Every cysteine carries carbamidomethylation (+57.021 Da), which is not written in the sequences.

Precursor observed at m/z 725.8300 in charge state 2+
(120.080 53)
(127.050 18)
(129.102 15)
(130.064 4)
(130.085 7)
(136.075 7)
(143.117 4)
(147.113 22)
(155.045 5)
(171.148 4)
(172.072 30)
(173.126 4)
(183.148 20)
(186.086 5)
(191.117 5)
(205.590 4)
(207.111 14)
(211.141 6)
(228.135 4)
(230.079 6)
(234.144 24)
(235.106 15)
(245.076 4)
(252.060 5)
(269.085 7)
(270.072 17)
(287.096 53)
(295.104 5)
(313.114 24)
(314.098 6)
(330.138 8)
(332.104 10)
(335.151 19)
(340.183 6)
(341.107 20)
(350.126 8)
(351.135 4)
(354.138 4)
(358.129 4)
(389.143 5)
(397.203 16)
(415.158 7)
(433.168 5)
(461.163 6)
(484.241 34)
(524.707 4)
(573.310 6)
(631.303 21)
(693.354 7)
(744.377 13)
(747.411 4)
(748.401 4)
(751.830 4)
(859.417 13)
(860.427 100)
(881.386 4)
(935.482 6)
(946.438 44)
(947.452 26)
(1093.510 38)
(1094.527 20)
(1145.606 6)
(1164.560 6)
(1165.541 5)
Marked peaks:
b3+	287.10
immonium F	120.08
y8+	946.44
y9+	1093.51
y4+	484.24
b2+	172.07
y2+	234.14
y1+	147.11
y5+	631.30
b4-NH3+	341.11
b3-NH3+	270.07
y3+	397.20
internal FS	235.11
y1-H2O+	129.10
internal FS-CO	207.11
y7+	859.42
y6+	744.38
a4+	330.14
y1-NH3+	130.09
b3-H2O+	269.09
immonium Y	136.08
y10+	1164.56
b2-NH3+	155.05
b4+	358.13
Peptide candidates:
* GNDAFSDLFSYSK (0.90)
Formula: C65H91N15O23
Calculated monoisotopic mass: 1449.6412 Da
Cleavages seen: 11 of 12
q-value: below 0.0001
Neutral mass: 1449.645 Da
Residues the ladder does not order: G1-N2

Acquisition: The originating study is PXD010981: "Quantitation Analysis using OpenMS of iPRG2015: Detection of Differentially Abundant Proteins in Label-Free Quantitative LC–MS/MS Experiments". The sample is from Saccharomyces cerevisiae. Benchmark study testing how statistical analysis affects the detection of differentially abundant proteins in label-free LC-MS/MS. Four samples with a constant yeast tryptic digest background were spiked with six proteins at different known amounts, and each sample was analysed in three acquisitions. This project holds the OpenMS analysis exported to mzTab. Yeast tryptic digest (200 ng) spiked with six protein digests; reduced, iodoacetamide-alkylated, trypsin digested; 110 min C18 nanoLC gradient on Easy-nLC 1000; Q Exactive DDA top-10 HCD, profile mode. Experimental condition: strain: S288c (ATCC 204508); material: tryptic digest of whole cells with spiked-in protein digests; spike-in mixture: sample 1. Proteolytic enzyme: trypsin. Measured on Q Exactive (HCD).